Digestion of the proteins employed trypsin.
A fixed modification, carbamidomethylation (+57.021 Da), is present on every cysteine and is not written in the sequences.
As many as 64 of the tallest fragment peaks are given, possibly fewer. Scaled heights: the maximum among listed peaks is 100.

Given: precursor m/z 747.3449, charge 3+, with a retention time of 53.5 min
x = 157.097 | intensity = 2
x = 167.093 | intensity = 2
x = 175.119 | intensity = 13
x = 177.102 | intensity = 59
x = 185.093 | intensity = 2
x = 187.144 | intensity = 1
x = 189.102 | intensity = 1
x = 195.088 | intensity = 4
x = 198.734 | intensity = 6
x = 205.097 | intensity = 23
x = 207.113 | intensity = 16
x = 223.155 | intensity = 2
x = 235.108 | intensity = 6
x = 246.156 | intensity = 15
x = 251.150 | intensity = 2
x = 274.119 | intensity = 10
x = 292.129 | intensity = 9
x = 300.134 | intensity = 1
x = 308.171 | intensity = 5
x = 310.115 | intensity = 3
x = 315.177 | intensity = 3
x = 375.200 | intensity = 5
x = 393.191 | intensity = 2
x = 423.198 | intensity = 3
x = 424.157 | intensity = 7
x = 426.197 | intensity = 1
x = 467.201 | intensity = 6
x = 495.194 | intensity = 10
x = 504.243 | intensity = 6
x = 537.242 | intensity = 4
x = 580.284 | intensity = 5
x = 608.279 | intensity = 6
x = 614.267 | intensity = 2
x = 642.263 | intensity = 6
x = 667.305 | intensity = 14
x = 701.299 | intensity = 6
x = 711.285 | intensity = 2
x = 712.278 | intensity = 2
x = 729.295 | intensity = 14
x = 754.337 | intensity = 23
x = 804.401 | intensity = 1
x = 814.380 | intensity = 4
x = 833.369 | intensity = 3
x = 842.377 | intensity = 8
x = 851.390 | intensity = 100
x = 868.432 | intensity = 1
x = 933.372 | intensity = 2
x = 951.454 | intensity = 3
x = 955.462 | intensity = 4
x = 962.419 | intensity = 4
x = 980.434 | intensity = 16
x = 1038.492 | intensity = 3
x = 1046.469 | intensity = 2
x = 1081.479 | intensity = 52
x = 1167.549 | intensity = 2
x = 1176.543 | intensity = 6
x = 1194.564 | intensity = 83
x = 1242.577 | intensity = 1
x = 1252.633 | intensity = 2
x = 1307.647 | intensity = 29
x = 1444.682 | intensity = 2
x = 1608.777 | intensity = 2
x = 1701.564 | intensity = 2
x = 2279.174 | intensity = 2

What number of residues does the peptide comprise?
The peptide has 20 residues.

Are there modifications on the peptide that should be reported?
No, none to report.

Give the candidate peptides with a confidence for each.
GFSFANDGHILTEPSYEEAR
Probability: 99%
Other possibilities: none

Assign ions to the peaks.
175.119,y1
246.156,y2
375.200,y3
504.243,y4
667.305,y5
754.337,y6
851.390,y7
426.197,y7++
980.434,y8
1081.479,y9
1194.564,y10
1307.647,y11
205.097,b2
292.129,b3
467.201,b9++
1046.469,b10
580.284,b11++
962.419,y8-H2O
1176.543,y10-H2O
274.119,b3-H2O
177.102,a2
157.097,internal PS-CO
167.093,internal GH-CO
185.093,internal PS
195.088,internal GH
207.113,internal FS-CO
223.155,internal HI-CO
235.108,internal FS
251.150,internal HI
308.171,internal GHI
310.115,internal DGH
423.198,internal DGHI
424.157,internal NDGH

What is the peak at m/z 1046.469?
The ion b10 gives the peak at m/z 1046.469; it corresponds to the first 10 residues (GFSFANDGHI), charge 1+.

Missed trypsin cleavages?
It has none.

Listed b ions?
b2, b3, b9, b10 and b11.